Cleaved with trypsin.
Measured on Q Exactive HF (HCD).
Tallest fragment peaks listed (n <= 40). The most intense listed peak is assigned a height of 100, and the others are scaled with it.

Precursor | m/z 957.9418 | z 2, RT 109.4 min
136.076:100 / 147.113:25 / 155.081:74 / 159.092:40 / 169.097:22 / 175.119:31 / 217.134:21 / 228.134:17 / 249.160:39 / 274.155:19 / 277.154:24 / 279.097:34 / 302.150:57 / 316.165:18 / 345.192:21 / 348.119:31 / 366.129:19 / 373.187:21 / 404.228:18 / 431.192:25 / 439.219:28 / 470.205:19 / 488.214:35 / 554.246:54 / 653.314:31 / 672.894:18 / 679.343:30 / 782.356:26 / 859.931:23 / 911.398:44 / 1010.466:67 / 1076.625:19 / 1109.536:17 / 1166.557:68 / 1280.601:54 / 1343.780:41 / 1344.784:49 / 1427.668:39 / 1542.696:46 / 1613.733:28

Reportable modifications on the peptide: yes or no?
Nope.

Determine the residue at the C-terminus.
Lysine, symbol K.

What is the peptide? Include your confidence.
GPFADFNGVVEEVDYEK (high)

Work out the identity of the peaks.
136.076 Imm-Y, 147.113 y1, 155.081 b2, 274.155 a3, 279.097 int DY, 302.150 b3, 316.165 int PFA, 345.192 a4, 373.187 b4, 431.192 int PFAD, 439.219 y3, 470.205 b5-H2O, 488.214 b5, 554.246 y4, 653.314 y5, 782.356 y6, 911.398 y7, 1010.466 y8, 1109.536 y9, 1166.557 y10, 1280.601 y11, 1427.668 y12, 1542.696 y13, 1613.733 y14